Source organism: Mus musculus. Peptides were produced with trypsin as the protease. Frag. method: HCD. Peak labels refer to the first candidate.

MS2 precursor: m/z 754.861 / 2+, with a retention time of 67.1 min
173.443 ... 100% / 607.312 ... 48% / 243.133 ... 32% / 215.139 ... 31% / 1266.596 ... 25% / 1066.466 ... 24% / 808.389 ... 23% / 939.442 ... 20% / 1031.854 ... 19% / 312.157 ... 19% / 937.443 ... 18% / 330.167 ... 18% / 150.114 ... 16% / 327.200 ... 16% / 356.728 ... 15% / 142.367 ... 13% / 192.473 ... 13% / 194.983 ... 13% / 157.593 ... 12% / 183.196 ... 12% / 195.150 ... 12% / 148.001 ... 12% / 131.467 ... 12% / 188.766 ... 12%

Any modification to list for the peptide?
No, none.

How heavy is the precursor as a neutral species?
In daltons, 1507.707, from (m/z − 1.00728) × 2.

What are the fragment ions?
| m/z | ion |
|---|---|
| 607.312 | y5 |
| 808.389 | y7 |
| 937.443 | y8 |
| 1066.466 | y9 |
| 1266.596 | y11 |
| 243.133 | b2 |
| 330.167 | b3 |
| 312.157 | b3-18 |
| 215.139 | a2 |

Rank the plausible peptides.
LESLEESNPEYAK
Certainty: 99%
Other candidates: n/a

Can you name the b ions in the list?
b2 and b3.

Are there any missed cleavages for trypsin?
Zero.